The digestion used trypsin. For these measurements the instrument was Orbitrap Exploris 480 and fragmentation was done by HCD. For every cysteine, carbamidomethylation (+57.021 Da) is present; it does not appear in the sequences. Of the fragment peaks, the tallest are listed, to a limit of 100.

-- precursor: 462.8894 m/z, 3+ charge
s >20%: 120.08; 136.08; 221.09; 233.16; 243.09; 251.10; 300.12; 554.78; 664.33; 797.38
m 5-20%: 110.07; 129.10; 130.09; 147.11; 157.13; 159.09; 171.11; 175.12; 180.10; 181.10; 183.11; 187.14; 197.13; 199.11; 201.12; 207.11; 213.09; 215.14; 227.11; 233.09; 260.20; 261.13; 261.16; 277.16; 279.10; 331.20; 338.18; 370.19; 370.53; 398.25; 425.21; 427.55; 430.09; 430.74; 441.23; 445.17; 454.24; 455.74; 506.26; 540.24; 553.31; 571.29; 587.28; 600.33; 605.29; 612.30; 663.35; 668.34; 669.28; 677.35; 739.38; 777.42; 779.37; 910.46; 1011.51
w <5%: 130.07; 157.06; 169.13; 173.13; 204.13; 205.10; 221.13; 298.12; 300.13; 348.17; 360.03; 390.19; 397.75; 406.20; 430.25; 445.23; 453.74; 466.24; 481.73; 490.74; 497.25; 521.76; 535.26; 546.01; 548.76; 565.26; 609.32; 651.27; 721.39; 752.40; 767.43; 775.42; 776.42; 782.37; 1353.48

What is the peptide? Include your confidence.
1. YDPTIEDSYRK, 99%

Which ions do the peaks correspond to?
136.08 = imm Y, 554.78 = y9++, 251.10 = a2, 797.38 = y6, 910.46 = y7, 370.53 = y9+++ M+1, 147.11 = y1, 370.19 = y9+++, 279.10 = b2, 129.10 = y1-H2O, 1011.51 = y8, 506.26 = y8++, 553.31 = y4, 668.34 = y5, 441.23 = int. PTIE, 612.30 = y10++, 130.09 = y1-NH3, 277.16 = y4++, 779.37 = y6-H2O, 455.74 = y7++, 390.19 = y6-H2O++, 497.25 = y8-H2O++